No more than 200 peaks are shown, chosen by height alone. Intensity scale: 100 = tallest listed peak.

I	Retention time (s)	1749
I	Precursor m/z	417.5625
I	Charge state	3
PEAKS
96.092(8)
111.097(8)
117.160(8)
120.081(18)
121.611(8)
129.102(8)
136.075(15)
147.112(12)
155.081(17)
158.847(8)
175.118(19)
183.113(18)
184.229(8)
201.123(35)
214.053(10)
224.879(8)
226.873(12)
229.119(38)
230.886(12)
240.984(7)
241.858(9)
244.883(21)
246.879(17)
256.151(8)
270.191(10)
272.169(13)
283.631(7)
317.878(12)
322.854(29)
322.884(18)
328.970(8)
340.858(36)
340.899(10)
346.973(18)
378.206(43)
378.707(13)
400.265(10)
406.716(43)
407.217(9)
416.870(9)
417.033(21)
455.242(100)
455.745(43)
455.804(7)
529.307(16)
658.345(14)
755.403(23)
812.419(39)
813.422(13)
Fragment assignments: 175.118 (y1 +R); 272.169 (y2 +P); 400.265 (y3 +K); 529.307 (y4 +E); 658.345 (y5 +E); 755.403 (y6 +P); 378.206 (y6++); 812.419 (y7 +G); 406.716 (y7++); 455.242 (y8++ +P); 229.119 (b2 +LD); 256.151 (y4-H2O++); 201.123 (a2); 155.081 (int. PG); 378.707 (y6++ isotope); 407.217 (y7++ isotope); 455.745 (y8++ isotope); 813.422 (y7 isotope)
Candidate: LDLPGPEEKPR - 99%
PTMs: none; Elemental formula: C55H91N15O18; Matched intensity: 55%; Source protein: Uncharacterized protein (ASPBRDRAFT_671211, A0A1L9UPN0); Residues: 185-195; Protein's organism: Aspergillus brasiliensis; Order not fixed by the main ion series: L1-D2

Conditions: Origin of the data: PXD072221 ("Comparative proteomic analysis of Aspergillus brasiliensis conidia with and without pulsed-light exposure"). Material from Aspergillus brasiliensis CBS 101740 was analysed. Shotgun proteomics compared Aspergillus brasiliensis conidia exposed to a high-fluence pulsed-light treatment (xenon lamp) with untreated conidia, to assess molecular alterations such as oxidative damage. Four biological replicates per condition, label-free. Sample conditions: strain: CBS 101740; material: conidia; treatment: pulsed light; dose: 1.24 J/cm2. The proteins were cleaved with trypsin. Spectra were acquired on Q Exactive HF.